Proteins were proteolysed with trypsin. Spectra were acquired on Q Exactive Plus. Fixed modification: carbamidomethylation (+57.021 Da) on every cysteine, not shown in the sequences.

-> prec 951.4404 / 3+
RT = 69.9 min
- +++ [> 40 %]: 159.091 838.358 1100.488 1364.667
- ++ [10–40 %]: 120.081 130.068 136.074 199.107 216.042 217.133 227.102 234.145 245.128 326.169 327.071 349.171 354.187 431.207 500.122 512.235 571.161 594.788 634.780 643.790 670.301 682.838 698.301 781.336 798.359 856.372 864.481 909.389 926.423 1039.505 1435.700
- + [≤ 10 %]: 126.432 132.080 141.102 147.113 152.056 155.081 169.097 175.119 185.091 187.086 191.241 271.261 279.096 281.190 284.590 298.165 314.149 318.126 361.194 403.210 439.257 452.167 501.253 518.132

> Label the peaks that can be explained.
1364.67 y12+, 1100.49 b9+, 159.09 W immonium, 838.36 b7-H2O+, 227.10 int. PE, 1039.51 y9+, 670.30 y6+, 326.17 int. PEV, 682.84 y12++, 909.39 y8-NH3+, 234.15 y2+, 926.42 y8+, 643.79 b10++, 512.24 y4+, 431.21 int. PFW, 634.78 b10-H2O++, 856.37 b7+, 136.07 Y immonium, 354.19 b3-H3PO4+, 798.36 y7+, 199.11 int. TP, 217.13 int. PF-CO, 1435.70 y13+, 781.34 y7-NH3+, 349.17 y3+, 698.30 b5+, 245.13 int. PF, 120.08 F immonium, 501.25 b4-H3PO4+, 439.26 int. PEVI, 169.10 int. AP, 147.11 y1+, 318.13 int. WM, 452.17 b3+, 141.10 int. AP-CO, 279.10 int. YD

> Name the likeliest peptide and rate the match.
RNT(+79.97)FVGTPFWMAPEVIQQSAYDSK [high]

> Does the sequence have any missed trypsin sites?
The count is 1, after R1.

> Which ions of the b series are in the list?
b3, b5, b7, b9 and b10.